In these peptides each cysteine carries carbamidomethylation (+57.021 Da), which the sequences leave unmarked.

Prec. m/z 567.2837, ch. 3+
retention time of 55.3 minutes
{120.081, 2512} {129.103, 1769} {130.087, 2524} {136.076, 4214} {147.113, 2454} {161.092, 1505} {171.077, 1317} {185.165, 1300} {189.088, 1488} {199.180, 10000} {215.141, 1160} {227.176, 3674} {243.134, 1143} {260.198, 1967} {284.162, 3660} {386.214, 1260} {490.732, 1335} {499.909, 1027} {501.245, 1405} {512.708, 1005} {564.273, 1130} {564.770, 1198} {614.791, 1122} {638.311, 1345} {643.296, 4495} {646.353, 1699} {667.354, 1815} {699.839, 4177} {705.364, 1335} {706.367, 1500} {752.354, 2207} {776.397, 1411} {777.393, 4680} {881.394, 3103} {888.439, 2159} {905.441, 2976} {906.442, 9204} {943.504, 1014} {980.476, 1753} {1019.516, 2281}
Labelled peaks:
643.30: y11²⁺
699.84: y12²⁺
284.16: b3-H2O
881.39: y7
120.08: imm. F
752.35: y6
161.09: a2
189.09: b2
501.25: y4
638.31: y5
490.73: y8²⁺
171.08: b2-H2O
386.21: y3
564.77: y9²⁺+i
564.27: y9²⁺
614.79: y10²⁺
Matches:
1) STLLGTFVENHDNPR (confidence 99%)
Mods: none
Chemical formula: C73H114N22O25
Theoretical neutral mass: 1698.8325 Da
Error: -1.9 ppm
Bond coverage: 11 of 14
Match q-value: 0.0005
Neutral mass: 1698.829 Da

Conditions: The study covers Lathyrus oleraceus and Aspergillus oryzae RIB40. Experimental condition: material: aqueous extract of colonized pea; time: 7 days; medium: whole yellow pea (solid-state fermentation). The peptides result from digestion with trypsin. Data were collected on Orbitrap Exploris 480.